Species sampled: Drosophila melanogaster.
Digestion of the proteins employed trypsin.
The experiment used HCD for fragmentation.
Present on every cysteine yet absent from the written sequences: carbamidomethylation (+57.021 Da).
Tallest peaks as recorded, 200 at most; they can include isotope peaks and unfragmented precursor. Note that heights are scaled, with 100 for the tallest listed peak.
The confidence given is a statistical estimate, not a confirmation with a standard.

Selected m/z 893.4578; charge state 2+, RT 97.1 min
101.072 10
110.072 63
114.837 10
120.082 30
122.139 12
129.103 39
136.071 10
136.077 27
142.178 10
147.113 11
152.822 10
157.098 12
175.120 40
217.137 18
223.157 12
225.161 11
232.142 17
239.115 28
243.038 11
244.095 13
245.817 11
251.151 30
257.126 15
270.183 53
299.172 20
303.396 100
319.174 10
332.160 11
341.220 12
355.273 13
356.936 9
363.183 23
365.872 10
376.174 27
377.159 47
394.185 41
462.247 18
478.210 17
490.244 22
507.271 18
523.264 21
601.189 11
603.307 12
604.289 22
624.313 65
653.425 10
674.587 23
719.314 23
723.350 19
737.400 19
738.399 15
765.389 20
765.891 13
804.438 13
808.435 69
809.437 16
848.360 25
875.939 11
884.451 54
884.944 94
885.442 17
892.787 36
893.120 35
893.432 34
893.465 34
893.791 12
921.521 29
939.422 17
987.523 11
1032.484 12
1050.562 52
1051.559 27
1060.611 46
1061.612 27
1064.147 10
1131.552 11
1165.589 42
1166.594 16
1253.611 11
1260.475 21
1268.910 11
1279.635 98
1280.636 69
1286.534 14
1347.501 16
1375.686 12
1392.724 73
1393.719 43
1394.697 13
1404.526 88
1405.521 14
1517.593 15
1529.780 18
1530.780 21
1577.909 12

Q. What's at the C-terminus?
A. Arginine, symbol R.

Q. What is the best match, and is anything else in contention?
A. QQHLNDEIAITGFSGR
Confidence in the match: 90%

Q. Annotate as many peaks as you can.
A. 175.120 (y1 +R), 232.142 (y2 +G), 319.174 (y3 +S), 523.264 (y5 +GF), 624.313 (y6 +T), 737.400 (y7 +I), 808.435 (y8 +A), 921.521 (y9 +I), 1050.562 (y10 +E), 1165.589 (y11 +D), 1279.635 (y12 +N), 1392.724 (y13 +L), 1529.780 (y14 +H), 765.389 (y14^2), 257.126 (b2 +QQ), 394.185 (b3 +H), 507.271 (b4 +L), 1375.686 (y13-17), 239.115 (b2-18), 376.174 (b3-18), 377.159 (b3-17), 490.244 (b4-17), 603.307 (b5-18), 604.289 (b5-17), 719.314 (b6-17), 848.360 (b7-17), 1032.484 (b9-17), 101.072 (a1), 884.451 (precursor-18^2), 884.944 (precursor-17^2), 223.157 (int. HL-28), 251.151 (int. HL), 110.072 (immonium H), 120.082 (immonium F), 738.399 (y7 isotope), 765.891 (y14^2 isotope), 809.437 (y8 isotope), 885.442 (precursor-17^2 isotope), 1051.559 (y10 isotope), 1166.594 (y11 isotope), 1280.636 (y12 isotope), 1393.719 (y13 isotope), 1530.780 (y14 isotope)

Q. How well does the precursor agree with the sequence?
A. Against the calculated m/z of 893.4476, the error is +11.5 ppm.

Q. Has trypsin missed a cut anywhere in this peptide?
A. No site was missed.

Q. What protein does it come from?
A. Fatty acid synthase (FASN1, B7Z001), residues 135 to 150; it is shared, with other genes numbering 1.